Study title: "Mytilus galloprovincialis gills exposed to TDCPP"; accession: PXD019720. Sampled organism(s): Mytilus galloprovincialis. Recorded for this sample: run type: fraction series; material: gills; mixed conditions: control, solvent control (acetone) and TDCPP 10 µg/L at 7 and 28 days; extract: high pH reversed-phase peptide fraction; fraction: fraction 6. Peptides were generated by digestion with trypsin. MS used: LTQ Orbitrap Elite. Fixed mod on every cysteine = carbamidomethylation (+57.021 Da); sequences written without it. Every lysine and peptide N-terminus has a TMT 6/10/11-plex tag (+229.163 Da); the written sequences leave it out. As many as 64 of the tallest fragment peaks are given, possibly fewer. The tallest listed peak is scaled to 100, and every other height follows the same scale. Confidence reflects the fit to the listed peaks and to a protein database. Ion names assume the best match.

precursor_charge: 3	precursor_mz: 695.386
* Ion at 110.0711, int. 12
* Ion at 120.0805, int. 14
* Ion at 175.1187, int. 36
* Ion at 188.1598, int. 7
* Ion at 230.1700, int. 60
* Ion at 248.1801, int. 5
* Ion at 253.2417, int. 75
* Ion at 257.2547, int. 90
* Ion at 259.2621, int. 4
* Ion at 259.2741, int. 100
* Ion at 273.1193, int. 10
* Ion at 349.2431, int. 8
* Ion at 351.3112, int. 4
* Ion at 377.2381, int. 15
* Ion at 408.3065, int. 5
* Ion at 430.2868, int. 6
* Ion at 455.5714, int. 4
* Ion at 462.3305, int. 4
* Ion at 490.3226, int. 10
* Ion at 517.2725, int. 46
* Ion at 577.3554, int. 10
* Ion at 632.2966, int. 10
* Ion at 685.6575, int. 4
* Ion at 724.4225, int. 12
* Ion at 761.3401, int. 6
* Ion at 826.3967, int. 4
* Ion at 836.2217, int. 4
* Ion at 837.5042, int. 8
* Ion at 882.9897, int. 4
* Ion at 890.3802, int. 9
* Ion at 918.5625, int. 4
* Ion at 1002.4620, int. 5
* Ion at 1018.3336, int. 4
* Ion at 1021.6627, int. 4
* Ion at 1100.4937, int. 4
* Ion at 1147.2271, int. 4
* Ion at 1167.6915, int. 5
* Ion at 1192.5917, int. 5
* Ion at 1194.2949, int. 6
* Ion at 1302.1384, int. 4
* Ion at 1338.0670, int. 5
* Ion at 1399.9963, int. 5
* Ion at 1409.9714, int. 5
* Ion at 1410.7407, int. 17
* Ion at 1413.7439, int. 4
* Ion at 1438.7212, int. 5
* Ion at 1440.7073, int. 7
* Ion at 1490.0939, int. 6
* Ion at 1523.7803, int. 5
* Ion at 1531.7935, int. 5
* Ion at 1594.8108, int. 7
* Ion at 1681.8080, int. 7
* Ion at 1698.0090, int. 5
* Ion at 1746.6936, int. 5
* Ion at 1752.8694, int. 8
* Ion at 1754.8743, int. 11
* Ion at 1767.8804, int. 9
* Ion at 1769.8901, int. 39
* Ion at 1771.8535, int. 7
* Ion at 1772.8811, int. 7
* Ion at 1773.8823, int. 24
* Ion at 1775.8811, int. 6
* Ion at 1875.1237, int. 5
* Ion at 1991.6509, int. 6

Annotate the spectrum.
120.08	F immonium
175.12	y1+
230.17	cleaved tag
273.12	y2-NH3+
349.24	a1+
377.24	b1+
462.33	a2+
490.32	b2+
517.27	y5+
577.36	b3+
632.30	y6+
724.42	b4+
761.34	y7+
837.50	b5+
890.38	y8+
1594.81	y12+

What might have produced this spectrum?
FLSFLKEEDGGIDR
Est. probability: 0.99
Also possible: none found

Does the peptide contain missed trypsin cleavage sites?
Cleavage did not occur after K6; the total is 1.